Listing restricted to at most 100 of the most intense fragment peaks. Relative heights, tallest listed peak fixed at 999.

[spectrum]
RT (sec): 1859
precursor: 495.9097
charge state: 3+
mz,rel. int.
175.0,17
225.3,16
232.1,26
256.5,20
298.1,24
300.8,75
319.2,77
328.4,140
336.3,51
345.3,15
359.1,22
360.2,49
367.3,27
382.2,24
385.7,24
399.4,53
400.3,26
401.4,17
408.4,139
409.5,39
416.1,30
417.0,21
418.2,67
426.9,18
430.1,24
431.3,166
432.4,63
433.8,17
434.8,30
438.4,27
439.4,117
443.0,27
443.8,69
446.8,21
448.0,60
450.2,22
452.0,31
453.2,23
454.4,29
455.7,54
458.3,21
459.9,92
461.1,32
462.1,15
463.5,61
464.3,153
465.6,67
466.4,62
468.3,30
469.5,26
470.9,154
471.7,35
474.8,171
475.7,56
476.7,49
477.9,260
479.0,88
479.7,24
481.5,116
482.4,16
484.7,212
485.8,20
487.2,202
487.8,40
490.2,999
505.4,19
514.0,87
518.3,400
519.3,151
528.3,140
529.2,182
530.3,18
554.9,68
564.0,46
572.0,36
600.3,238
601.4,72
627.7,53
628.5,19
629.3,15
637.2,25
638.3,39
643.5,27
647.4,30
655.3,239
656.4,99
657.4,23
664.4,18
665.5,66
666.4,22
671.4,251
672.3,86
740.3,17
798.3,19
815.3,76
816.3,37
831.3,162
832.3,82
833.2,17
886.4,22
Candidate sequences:
1) (tmt)-NGQAAC(cam)HSAQGR 99%
PTMs: a TMT 6/10/11-plex tag on the N-terminus and carbamidomethylation on C6; Calculated mass: 1484.7105 Da; Precursor error: -2.2 ppm; Matched intensity: 51%
Marked peaks:
232.1 → y2
328.4 → y6(2+)
360.2 → y3
408.4 → y7(2+)
431.3 → y4
432.4 → y4+i
484.7 → b7(2+)
490.2 → precursor-18(3+)
518.3 → y5
519.3 → y5+i
528.3 → b8(2+)
529.2 → b3
530.3 → b3+i
600.3 → b4
601.4 → b4+i
655.3 → y6
671.4 → b5
672.3 → b5+i
815.3 → y7
816.3 → y7+i
831.3 → b6
832.3 → b6+i
886.4 → y8

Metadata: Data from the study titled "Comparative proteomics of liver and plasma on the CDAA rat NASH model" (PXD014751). The sample is from Rattus norvegicus. Sample conditions: strain: Han Wistar (RjHan:WI); time: 12 weeks on diet; diet: CDAA and CSAA animals mixed in one TMT plex. Enzymatic digestion was performed using trypsin. These are CID spectra acquired on Orbitrap Fusion Lumos. Fragment masses are of low resolution, good to about 0.5 m/z.